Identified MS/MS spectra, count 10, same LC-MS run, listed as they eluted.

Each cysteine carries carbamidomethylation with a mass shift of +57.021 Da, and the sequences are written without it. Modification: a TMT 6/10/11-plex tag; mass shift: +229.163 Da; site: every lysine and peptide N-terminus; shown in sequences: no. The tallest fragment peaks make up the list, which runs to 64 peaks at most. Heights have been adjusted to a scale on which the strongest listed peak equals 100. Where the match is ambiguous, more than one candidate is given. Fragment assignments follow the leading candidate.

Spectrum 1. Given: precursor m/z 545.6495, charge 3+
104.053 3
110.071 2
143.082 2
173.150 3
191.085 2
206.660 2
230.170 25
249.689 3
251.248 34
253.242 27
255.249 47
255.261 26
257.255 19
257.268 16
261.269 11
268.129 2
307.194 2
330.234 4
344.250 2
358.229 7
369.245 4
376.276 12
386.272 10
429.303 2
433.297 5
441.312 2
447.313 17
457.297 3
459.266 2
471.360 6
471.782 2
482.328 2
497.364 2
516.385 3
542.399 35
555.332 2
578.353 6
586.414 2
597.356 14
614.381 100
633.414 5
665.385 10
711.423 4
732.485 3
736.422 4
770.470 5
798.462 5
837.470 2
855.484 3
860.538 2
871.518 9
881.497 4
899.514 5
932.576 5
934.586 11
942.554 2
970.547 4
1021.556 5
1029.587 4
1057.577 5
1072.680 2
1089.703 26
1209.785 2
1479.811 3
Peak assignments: 376.276 [y1], 447.313 [y2], 578.353 [y3], 665.385 [y4], 736.422 [y5], 837.470 [y6], 1021.556 [y8], 386.272 [b1], 614.381 [b3], 798.462 [b5], 899.514 [b6], 970.547 [b7], 1057.577 [b8], 429.303 [y2-H2O], 482.328 [b2-NH3], 597.356 [b3-NH3], 881.497 [b6-H2O], 471.360 [a2], 770.470 [a5], 871.518 [a6], 942.554 [a7], 1029.587 [a8], 104.053 [immonium M], 230.170 [cleaved tag]
Putative IDs:
1. RLDPSTASMAK (confidence 0.99)
Backbone bonds with an ion: 8 of 10
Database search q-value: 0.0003

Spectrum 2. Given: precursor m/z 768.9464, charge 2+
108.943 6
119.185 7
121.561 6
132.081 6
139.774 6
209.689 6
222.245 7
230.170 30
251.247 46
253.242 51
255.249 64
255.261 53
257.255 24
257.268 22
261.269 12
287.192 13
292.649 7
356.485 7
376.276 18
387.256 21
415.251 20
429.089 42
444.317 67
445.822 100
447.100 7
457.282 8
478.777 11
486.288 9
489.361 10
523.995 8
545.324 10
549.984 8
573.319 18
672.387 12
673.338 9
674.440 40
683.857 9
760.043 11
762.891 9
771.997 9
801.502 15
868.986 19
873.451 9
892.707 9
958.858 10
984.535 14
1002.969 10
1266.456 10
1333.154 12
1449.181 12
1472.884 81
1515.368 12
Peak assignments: 376.276 [y1], 489.361 [y2], 287.192 [b1], 415.251 [b2], 486.288 [b3], 573.319 [b4], 672.387 [b5], 801.502 [y6-CH4SO], 984.535 [b9-CH4SO], 387.256 [a2], 545.324 [a4], 230.170 [cleaved tag]
Putative IDs:
1. GQASVTM(+15.99)GALK (confidence 0.90)
Backbone bonds with an ion: 7 of 10
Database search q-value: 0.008

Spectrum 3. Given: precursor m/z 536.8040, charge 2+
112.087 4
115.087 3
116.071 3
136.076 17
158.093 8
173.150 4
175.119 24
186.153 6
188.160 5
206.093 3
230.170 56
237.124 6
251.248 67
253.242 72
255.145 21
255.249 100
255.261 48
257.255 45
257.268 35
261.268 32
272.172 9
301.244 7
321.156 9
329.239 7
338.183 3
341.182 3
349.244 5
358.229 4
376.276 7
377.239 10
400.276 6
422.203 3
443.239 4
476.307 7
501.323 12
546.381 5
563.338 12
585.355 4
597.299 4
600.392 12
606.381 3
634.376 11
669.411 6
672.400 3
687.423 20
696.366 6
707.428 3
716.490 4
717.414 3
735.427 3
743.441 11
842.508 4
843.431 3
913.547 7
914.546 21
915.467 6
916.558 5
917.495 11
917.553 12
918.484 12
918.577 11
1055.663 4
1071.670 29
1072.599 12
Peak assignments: 175.119 [y1], 338.183 [y2], 597.299 [y5], 696.366 [y6], 377.239 [b1], 476.307 [b2], 563.338 [b3], 634.376 [b4], 735.427 [b5], 158.093 [y1-NH3], 321.156 [y2-NH3], 422.203 [y3-NH3], 717.414 [b5-H2O], 349.244 [a1], 606.381 [a4], 707.428 [a5], 1072.599 [parent], 112.087 [immonium R-NH3], 136.076 [immonium Y], 230.170 [cleaved tag]
Putative IDs:
1. FVSATYR (confidence 0.90)
Backbone bonds with an ion: 6 of 6
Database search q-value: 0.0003
Likely co-fragmented peptide: VATVSLPR [z=2] - 272.172 [y2], 400.276 [b2], 501.323 [b3], 600.392 [b4], 672.400 [y6], 687.423 [b5], 743.441 [y7]

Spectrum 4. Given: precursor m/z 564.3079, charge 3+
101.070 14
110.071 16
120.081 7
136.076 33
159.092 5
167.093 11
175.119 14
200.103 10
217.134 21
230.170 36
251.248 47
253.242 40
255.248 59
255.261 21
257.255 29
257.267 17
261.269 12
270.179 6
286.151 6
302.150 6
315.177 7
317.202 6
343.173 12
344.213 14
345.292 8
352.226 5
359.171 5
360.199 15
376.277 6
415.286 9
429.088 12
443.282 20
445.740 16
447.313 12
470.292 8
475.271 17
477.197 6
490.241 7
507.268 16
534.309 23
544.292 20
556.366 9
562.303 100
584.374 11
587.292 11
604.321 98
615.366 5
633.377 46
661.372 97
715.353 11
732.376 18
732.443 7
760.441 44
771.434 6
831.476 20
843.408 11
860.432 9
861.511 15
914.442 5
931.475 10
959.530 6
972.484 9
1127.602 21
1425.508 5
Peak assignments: 175.119 [y1], 360.199 [y4], 507.268 [y5], 604.321 [y6], 732.376 [y7], 860.432 [y8], 931.475 [y9], 317.202 [b1], 475.271 [b3], 562.303 [b4], 661.372 [b5], 760.441 [b6], 831.476 [b7], 959.530 [b8], 286.151 [y3-NH3], 343.173 [y4-NH3], 490.241 [y5-NH3], 587.292 [y6-NH3], 715.353 [y7-NH3], 843.408 [y8-NH3], 914.442 [y9-NH3], 544.292 [b4-H2O], 534.309 [a4], 633.377 [a5], 732.443 [a6], 200.103 [internal-AQ], 270.179 [internal-VVA], 302.150 [internal-PFG], 359.171 [internal-PFGG], 101.070 [immonium Q], 120.081 [immonium F], 230.170 [cleaved tag]
Putative IDs:
1. STGSVVAQQPFGGAR (confidence 0.99)
Backbone bonds with an ion: 11 of 14
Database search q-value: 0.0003

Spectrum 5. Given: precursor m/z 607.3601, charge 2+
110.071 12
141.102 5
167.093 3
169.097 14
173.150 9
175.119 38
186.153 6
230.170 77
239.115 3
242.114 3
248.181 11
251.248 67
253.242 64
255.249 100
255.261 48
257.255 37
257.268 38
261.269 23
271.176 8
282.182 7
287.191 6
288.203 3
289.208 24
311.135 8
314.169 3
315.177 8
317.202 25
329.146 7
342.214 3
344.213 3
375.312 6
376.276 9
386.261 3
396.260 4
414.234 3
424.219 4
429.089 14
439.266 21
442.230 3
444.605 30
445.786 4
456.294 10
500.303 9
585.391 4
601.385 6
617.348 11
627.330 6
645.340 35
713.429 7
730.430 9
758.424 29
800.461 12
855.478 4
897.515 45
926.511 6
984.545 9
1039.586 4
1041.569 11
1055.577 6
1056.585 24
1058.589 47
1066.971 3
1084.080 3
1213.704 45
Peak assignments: 175.119 [y1], 288.203 [y2], 456.294 [y4], 713.429 [y7], 800.461 [y8], 897.515 [y9], 317.202 [b1], 645.340 [b5], 758.424 [b6], 855.478 [b7], 926.511 [b8], 271.176 [y2-NH3], 342.214 [y3-NH3], 439.266 [y4-NH3], 627.330 [b5-H2O], 289.208 [a1], 386.261 [a2], 617.348 [a5], 730.430 [a6], 1213.704 [parent], 242.114 [internal-PSG], 282.182 [internal-LPA], 329.146 [internal-PSGS], 442.230 [internal-PSGSL], 230.170 [cleaved tag]
Putative IDs:
1. SPSGSLPALR (confidence 0.99)
Backbone bonds with an ion: 8 of 9
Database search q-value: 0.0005

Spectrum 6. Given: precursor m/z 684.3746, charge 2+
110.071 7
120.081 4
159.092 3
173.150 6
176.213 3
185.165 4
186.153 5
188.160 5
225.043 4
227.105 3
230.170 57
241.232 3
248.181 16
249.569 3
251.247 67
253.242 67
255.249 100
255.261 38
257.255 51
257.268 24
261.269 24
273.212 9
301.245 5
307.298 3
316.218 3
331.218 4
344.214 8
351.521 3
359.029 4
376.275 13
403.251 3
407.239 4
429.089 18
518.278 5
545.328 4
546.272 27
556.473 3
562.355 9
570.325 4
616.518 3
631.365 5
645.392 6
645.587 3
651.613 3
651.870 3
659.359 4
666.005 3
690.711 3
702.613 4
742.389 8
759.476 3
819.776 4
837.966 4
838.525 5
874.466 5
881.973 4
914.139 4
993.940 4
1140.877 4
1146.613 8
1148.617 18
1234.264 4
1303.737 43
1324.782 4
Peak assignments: 376.275 [y1], 562.355 [y2], 344.214 [b1], 546.272 [b3], 659.359 [b4], 545.328 [y2-NH3], 645.392 [y3-CH4SO], 742.389 [b5-CH4SO], 316.218 [a1], 403.251 [a2], 518.278 [a3], 631.365 [a4], 159.092 [immonium W], 230.170 [cleaved tag]
Putative IDs:
1. NSDLM(+15.99)WK (confidence 0.90)
Backbone bonds with an ion: 5 of 6
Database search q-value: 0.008

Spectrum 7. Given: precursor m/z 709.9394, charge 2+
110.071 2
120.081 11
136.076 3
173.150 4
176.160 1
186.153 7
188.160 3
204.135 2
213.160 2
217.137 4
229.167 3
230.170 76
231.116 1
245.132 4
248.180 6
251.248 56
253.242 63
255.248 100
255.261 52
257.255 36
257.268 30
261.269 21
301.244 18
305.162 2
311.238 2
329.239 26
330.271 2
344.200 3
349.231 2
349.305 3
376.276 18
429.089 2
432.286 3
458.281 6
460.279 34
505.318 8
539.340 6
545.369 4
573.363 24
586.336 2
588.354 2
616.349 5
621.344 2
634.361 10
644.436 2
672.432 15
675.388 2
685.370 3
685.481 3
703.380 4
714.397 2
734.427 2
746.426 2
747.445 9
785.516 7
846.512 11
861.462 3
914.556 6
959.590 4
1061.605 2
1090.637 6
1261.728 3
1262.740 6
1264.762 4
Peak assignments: 376.276 [y1], 505.318 [y2], 634.361 [y3], 747.445 [y4], 846.512 [y5], 959.590 [y6], 1090.637 [y7], 329.239 [b1], 460.279 [b2], 573.363 [b3], 672.432 [b4], 785.516 [b5], 914.556 [b6], 616.349 [y3-H2O], 301.244 [a1], 432.286 [a2], 545.369 [a3], 644.436 [a4], 344.200 [internal-MIV], 230.170 [cleaved tag]
Putative IDs:
1. VMIVLEEK (confidence 0.99)
Backbone bonds with an ion: 7 of 7
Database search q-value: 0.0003

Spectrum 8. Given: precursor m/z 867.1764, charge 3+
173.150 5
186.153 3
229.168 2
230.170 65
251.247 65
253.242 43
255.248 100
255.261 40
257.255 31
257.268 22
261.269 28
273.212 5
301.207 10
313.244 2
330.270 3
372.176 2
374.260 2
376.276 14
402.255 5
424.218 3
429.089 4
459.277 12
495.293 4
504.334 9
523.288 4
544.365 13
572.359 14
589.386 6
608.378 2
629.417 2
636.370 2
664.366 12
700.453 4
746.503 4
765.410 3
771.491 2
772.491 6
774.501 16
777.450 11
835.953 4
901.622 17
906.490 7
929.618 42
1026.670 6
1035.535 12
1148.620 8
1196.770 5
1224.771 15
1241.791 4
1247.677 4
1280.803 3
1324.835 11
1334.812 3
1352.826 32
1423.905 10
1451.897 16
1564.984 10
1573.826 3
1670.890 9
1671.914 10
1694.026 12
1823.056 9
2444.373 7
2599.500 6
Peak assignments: 376.276 [y1], 504.334 [y2], 664.366 [y3], 777.450 [y4], 906.490 [y5], 1035.535 [y6], 1148.620 [y7], 1247.677 [y8], 1670.890 [y12], 835.953 [y12++], 301.207 [b1], 402.255 [b2], 459.277 [b3], 572.359 [b4], 929.618 [b5], 1026.670 [b6], 1224.771 [b8], 1352.826 [b9], 1451.897 [b10], 1564.984 [b11], 1694.026 [b12], 1823.056 [b13], 1334.812 [b9-H2O], 273.212 [a1], 374.260 [a2], 544.365 [a4], 901.622 [a5], 1196.770 [a8], 1324.835 [a9], 1423.905 [a10], 2599.500 [parent], 372.176 [internal-LEE], 424.218 [internal-PPTQ], 523.288 [internal-PPTQV], 629.417 [internal-TGIK], 636.370 [internal-PPTQVL], 230.170 [cleaved tag]
Putative IDs:
1. ATGIKPPTQVLEELCQK (confidence 0.99)
Backbone bonds with an ion: 15 of 16
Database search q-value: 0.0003

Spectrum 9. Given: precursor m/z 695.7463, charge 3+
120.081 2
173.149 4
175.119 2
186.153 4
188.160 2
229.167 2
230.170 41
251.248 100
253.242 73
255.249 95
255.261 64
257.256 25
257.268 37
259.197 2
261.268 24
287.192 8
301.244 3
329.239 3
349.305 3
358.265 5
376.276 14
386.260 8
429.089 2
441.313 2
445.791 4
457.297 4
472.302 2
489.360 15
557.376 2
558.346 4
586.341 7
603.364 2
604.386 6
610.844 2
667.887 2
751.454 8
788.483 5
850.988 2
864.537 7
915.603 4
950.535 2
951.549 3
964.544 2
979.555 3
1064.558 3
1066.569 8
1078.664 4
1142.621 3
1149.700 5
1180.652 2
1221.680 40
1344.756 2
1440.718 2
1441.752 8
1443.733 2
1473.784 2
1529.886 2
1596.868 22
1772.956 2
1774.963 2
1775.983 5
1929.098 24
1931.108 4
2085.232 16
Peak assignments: 376.276 [y1], 489.360 [y2], 604.386 [y3], 751.454 [y4], 864.537 [y5], 1142.621 [y7], 287.192 [b1], 386.260 [b2], 457.297 [b3], 586.341 [b4], 472.302 [b5++], 1221.680 [b7], 667.887 [b8++], 1596.868 [b10], 259.197 [a1], 358.265 [a2], 558.346 [a4], 120.081 [immonium F], 230.170 [cleaved tag]
Putative IDs:
1. GVAEKYDIFDLK (confidence 0.99)
Backbone bonds with an ion: 10 of 11
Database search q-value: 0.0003

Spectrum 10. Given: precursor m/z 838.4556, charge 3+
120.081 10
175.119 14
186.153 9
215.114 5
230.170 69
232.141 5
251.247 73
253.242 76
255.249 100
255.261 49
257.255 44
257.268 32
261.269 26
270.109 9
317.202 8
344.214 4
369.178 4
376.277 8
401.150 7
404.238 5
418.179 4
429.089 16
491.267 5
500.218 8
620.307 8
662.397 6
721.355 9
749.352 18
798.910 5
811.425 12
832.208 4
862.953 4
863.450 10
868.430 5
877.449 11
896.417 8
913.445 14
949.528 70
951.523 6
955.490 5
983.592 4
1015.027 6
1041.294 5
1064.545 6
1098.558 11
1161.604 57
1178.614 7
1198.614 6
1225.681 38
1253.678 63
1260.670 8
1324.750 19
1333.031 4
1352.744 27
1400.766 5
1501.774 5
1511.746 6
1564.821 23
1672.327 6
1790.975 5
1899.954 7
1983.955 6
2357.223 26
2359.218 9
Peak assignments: 175.119 [y1], 232.141 [y2], 662.397 [y6], 949.528 [y9], 1064.545 [y10], 1161.604 [y11], 1260.670 [y12], 317.202 [b1], 404.238 [b2], 491.267 [b3], 620.307 [b4], 749.352 [b5], 896.417 [b6], 1253.678 [b7], 1352.744 [b8], 1564.821 [b10], 811.425 [b11++], 215.114 [y2-NH3], 868.430 [b12-NH3++], 721.355 [a5], 1225.681 [a7], 1324.750 [a8], 270.109 [internal-PDG], 369.178 [internal-VPDG], 401.150 [internal-PDGM], 500.218 [internal-PDGMV], 120.081 [immonium F], 230.170 [cleaved tag]
Putative IDs:
1. SSSEEFKVPDGMVGFIIGR (confidence 0.99)
Backbone bonds with an ion: 14 of 18
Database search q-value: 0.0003

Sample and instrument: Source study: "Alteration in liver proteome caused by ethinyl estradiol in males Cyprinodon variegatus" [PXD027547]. Biological source: Cyprinodon variegatus. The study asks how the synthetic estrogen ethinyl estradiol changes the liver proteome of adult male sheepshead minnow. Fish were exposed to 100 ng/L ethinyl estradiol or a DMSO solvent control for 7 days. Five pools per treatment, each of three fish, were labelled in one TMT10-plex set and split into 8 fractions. Recorded for this sample: run type: fraction series; material: liver; sex: male; TMT mix: 5 ethinyl estradiol 100 ng/L pools and 5 solvent control (DMSO) pools; time: 7 days exposure. enzyme=trypsin. Instrument for these spectra: LTQ Orbitrap Elite.